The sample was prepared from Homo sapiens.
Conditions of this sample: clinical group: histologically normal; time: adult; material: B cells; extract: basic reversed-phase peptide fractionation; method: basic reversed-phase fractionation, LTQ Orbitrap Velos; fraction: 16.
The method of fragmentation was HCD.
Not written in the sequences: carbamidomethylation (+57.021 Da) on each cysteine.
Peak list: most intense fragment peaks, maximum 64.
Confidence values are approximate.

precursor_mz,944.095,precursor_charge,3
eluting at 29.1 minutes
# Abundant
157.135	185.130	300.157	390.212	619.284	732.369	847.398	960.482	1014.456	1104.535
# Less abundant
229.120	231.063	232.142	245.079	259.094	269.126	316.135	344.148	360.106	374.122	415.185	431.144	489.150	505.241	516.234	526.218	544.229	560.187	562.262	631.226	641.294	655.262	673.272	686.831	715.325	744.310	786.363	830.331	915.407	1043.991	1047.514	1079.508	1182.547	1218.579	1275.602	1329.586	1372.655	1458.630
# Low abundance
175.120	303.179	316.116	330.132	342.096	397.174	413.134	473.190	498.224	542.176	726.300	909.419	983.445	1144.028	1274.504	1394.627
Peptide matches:
1. ALDDEEAGGRPAM(+15.99)EPGNGSLDLGGDSAGR 0.99
Backbone bonds with an ion: 24 of 28; Source protein: Heterogeneous nuclear ribonucleoprotein U (HNRNPU, Q00839); Protein's organism: Homo sapiens; Order not fixed by the main ion series: A1-L2, G8-R10, P11-A12
Peak labels: 157.14 [a(2)+]; 175.12 [y(1)+]; 185.13 [b(2)+]; 229.12 [internal-LD]; 231.06 [internal-DD]; 232.14 [y(2)+]; 245.08 [internal-DE]; 259.09 [internal-EE]; 269.13 [internal-PGN]; 300.16 [b(3)+]; 303.18 [y(3)+]; 316.14 [internal-PAM(+15.99)]; 330.13 [internal-EEA]; 342.10 [internal-DDE-H2O]; 344.15 [internal-LDD]; 360.11 [internal-DDE]; 374.12 [internal-DEE]; 390.21 [y(4)+]; 397.17 [b(4)-H2O+]; 415.19 [b(4)+]; 473.19 [internal-LDDE]; 489.15 [internal-DDEE]; 505.24 [y(5)+]; 516.23 [a(5)+]; 526.22 [b(5)-H2O+]; 544.23 [b(5)+]; 562.26 [y(6)+]; 619.28 [y(7)+]; 655.26 [b(6)-H2O+]; 673.27 [b(6)+]; 686.83 [y(15)++]; 726.30 [b(7)-H2O+]; 732.37 [y(8)+]; 744.31 [b(7)+]; 847.40 [y(9)+]; 960.48 [y(10)+]; 983.45 [b(20)-H2O++]; 1014.46 [b(10)+]; 1043.99 [y(22)++]; 1047.51 [y(11)+]; 1079.51 [y(23)++]; 1104.54 [y(12)+]; 1144.03 [y(24)++]; 1182.55 [b(12)+]; 1218.58 [y(13)+]; 1275.60 [y(14)+]; 1329.59 [b(13)+]; 1372.66 [y(15)+]; 1394.63 [b(14)-CH4SO+]; 1458.63 [b(14)+]